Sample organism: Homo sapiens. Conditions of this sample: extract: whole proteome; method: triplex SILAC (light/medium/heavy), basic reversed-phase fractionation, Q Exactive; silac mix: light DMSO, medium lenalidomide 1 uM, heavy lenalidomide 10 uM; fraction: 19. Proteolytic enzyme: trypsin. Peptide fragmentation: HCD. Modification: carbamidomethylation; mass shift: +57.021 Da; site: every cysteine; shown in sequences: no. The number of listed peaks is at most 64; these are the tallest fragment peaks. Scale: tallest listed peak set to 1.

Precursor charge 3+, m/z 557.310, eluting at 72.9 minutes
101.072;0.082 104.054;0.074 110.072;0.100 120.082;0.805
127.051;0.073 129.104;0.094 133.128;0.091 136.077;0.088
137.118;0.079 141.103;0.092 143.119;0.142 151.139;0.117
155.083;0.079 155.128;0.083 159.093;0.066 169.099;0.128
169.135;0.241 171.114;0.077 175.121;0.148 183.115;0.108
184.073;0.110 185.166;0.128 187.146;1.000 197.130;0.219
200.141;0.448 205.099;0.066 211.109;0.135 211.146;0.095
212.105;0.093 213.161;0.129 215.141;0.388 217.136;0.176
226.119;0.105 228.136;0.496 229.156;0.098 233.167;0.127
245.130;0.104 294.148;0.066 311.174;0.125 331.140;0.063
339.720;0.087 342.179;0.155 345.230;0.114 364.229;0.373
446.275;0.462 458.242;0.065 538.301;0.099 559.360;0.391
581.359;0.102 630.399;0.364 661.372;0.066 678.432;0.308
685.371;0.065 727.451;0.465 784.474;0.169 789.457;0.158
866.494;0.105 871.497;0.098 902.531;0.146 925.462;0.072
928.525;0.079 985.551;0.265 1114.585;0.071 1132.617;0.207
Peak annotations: 175.12 [y1]; 345.23 [y3]; 446.28 [y4]; 559.36 [y5]; 630.40 [y6]; 727.45 [y7]; 364.23 [y7 2+]; 784.47 [y8]; 871.50 [y9]; 928.53 [y10]; 985.55 [y11]; 1132.62 [y12]; 228.14 [b2]; 342.18 [b3]; 538.30 [b5]; 685.37 [b6]; 211.11 [b2-NH3]; 925.46 [b10-H2O]; 200.14 [a2]; 141.10 [internal PA-CO]; 143.12 [internal GL-CO]; 155.08 [internal GP]; 169.10 [internal PA]; 169.14 [internal PV-CO]; 171.11 [internal GL]; 187.15 [internal LT-CO]; 197.13 [internal PV]; 205.10 [internal FG]; 212.11 [internal NP]; 215.14 [internal LT]; 226.12 [internal GPA]; 311.17 [internal NPV]; 458.24 [internal NPVF]; 120.08 [immonium F]
Potential peptides:
* NLNPVFGGSGPALTGLR [confident, 99%]
Modifications: none | Molecular formula: C74H120N22O22 | Cleavages seen: 13 of 16 | From protein: Ubiquitin carboxyl-terminal hydrolase 8 (USP8, P40818) | Position in protein: 764-780 | Taxon: Homo sapiens | Measured neutral mass: 1668.908 Da